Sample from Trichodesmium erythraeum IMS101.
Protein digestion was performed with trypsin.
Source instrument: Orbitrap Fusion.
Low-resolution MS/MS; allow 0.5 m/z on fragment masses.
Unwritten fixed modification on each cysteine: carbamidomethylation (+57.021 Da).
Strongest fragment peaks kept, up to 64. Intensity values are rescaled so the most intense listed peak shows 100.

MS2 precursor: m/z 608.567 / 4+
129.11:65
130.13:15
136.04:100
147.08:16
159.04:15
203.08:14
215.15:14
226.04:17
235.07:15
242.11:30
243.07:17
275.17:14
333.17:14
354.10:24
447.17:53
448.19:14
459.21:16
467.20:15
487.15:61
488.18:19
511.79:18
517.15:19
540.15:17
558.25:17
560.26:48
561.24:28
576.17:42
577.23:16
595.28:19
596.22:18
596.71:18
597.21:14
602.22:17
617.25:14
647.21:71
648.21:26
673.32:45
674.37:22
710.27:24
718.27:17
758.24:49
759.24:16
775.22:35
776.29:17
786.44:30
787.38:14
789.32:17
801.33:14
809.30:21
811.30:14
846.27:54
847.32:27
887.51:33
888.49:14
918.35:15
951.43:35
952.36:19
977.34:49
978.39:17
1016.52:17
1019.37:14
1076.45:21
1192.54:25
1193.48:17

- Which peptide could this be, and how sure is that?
  LKPQQIENVAAYVMAQAEGGWK (0.99)

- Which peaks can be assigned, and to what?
  147.08 y1, 333.17 y2, 447.17 y4, 576.17 y5, 647.21 y6, 775.22 y7, 846.27 y8, 977.34 y9, 1076.45 y10, 242.11 b2, 467.20 b4, 595.28 b5, 951.43 b8, 1192.54 b11, 596.71 b11++, 758.24 y7-NH3, 136.04 immonium Y, 159.04 immonium W, 448.19 y4 isotope, 648.21 y6 isotope, 759.24 y7-NH3 isotope, 776.29 y7 isotope, 847.32 y8 isotope, 952.36 b8 isotope, 978.39 y9 isotope, 1193.48 b11 isotope

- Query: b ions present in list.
  b2, b4, b5, b8 and b11.

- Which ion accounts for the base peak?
  m/z 136.04 is assigned as immonium Y, that is, the immonium ion of tyrosine.